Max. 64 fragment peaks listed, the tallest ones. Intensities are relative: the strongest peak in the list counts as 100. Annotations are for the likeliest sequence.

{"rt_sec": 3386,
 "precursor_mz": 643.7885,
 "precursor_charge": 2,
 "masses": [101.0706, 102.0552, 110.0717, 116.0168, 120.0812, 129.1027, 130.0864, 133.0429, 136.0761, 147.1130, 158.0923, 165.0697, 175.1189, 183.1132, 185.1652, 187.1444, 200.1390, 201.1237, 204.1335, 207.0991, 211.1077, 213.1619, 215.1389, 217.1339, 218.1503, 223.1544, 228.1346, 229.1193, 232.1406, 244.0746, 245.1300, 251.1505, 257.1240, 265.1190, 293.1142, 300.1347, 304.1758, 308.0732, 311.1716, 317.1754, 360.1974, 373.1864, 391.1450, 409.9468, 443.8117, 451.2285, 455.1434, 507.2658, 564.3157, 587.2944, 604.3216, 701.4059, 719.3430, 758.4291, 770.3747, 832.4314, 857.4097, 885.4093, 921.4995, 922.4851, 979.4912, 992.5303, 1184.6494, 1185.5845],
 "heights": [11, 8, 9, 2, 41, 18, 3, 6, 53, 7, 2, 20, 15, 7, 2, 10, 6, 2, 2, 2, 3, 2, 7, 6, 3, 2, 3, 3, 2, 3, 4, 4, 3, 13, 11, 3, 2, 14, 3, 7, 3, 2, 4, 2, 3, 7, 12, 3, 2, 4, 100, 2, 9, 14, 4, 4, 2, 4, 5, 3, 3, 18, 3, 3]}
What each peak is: 175.1189 is y1 +R | 232.1406 is y2 +G | 360.1974 is y3 +Q | 507.2658 is y4 +F | 604.3216 is y5 +P | 719.3430 is y6 +D | 832.4314 is y7 +I | 979.4912 is y8 +F | 308.0732 is b2 +M[+15.9949]C[+57.0215] | 455.1434 is b3 +F | 158.0923 is y1-NH3 | 587.2944 is y5-NH3 | 244.0746 is b2-CH4SO | 391.1450 is b3-CH4SO | 373.1864 is int(PFQ) | 101.0706 is immonium Q | 120.0812 is immonium F | 133.0429 is immonium C(cam)
Top hit: M[+15.9949]C[+57.0215]FIDPFQGR
Confidence in the match: 0.99
Modified residues: oxidation on M1 and carbamidomethylation on C2 | Molecular formula: C56H83N15O16S2 | Monoisotopic mass: 1285.5584 Da | Share of listed intensity explained: 44% | Bond coverage: 8 of 9 | Measured neutral mass: 1285.562 Da | Order taken from the database: M1-C2
Looks chimeric with: YEAYGWQVLR/2 at m/z 642.82, with 293.1142 is b2 | 701.4059 is y5 | 758.4291 is y6 | 921.4995 is y7 | 992.5303 is y8

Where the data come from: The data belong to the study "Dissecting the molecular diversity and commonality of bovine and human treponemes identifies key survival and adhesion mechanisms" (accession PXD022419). The protein sample was treated with trypsin for digestion. Acquisition instrument: Q Exactive.